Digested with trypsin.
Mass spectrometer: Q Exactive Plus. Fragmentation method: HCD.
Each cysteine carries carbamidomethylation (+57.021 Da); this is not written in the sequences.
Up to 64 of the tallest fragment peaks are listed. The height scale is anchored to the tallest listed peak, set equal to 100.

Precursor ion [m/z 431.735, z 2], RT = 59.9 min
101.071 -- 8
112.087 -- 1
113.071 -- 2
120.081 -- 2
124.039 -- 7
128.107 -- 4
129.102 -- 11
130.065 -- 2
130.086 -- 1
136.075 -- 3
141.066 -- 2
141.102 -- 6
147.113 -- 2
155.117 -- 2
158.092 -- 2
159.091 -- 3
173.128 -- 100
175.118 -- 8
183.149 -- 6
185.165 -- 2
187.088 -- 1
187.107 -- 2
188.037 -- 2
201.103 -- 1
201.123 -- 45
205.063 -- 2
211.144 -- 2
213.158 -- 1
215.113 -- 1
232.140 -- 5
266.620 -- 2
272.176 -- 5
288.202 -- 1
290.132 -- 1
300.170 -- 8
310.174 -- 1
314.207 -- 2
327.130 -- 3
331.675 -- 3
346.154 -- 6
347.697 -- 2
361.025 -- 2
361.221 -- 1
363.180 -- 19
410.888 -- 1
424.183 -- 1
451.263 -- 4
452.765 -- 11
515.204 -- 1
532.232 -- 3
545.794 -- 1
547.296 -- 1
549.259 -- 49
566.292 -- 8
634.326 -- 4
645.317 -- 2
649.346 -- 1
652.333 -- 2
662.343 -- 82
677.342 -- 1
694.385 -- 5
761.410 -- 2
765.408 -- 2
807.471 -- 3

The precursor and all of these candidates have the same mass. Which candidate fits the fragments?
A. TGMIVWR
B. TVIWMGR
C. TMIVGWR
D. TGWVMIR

Candidate B: TVIWMGR. Matches among the b and y ions: 2 for A, 9 for B, 2 for C and 3 for D.

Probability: 99%
Fragment matches: 175.118: y(1); 232.140: y(2); 363.180: y(3); 549.259: y(4); 662.343: y(5); 331.675: y(5)^2; 761.410: y(6); 201.123: b(2); 314.207: b(3); 158.092: y(1)-17; 215.113: y(2)-17; 346.154: y(3)-17; 532.232: y(4)-17; 266.620: y(4)-17^2; 645.317: y(5)-17; 173.128: a(2); 185.165: internal-VI-28; 213.158: internal-VI; 272.176: internal-IW-28; 300.170: internal-IW; 112.087: Imm-R-17; 159.091: Imm-W
Probable second peptide in the scan: GM[Oxidation]ADPLKDYIR, 3+, precursor 432.22. Ions: 205.063: b(2); 288.202: y(2); 451.263: y(3); 566.292: y(4); 694.385: y(5); 807.471: y(6)